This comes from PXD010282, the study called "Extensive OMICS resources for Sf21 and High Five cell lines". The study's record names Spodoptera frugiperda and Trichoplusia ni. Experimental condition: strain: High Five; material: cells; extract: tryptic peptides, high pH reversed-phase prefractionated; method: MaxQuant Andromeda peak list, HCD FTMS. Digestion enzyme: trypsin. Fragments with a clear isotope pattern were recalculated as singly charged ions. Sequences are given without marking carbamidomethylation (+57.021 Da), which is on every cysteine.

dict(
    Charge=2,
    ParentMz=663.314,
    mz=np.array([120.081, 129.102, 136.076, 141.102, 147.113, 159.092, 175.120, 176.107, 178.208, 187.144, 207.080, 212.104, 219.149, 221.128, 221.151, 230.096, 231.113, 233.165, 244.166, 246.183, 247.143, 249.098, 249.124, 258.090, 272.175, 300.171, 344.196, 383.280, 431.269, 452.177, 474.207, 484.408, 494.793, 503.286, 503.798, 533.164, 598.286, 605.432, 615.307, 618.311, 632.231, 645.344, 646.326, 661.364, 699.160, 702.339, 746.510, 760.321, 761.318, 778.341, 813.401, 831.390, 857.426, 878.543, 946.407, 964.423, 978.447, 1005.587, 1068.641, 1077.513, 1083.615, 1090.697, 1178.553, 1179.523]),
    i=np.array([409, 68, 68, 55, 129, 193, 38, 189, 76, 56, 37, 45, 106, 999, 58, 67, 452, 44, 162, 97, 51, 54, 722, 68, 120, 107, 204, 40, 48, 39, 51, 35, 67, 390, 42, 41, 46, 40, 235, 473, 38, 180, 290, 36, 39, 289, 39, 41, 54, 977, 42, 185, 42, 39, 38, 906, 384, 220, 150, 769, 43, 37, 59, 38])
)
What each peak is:
mz,ion
147.113,y1
246.183,y2
503.286,y5
618.311,y6
778.341,y7
964.423,y8
1077.513,y9
1178.553,y10
249.124,b2
1179.523,b10
129.102,y1-H2O
760.321,y7-H2O
761.318,y7-NH3
946.407,y8-H2O
474.207,y8-NH3 2+
231.113,b2-H2O
344.196,b3-H2O
221.128,a2
272.175,internal LW-CO
300.171,internal LW
120.081,imm(F)
159.092,imm(W)
Candidate: FTLWCN[+0.9840]GAEVK
Match confidence: 99%
PTMs: deamidation on N6 | Chemical formula: C60H88N14O18S | Intensity explained: 65% | Bond coverage: 8 of 10 | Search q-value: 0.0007 | Protein: Isoleucine--tRNA ligase, cytoplasmic (LOC113503469, A0A7E5WKN8) | Measured neutral mass: 1324.613 Da | Stretches of unproven order: G7-E9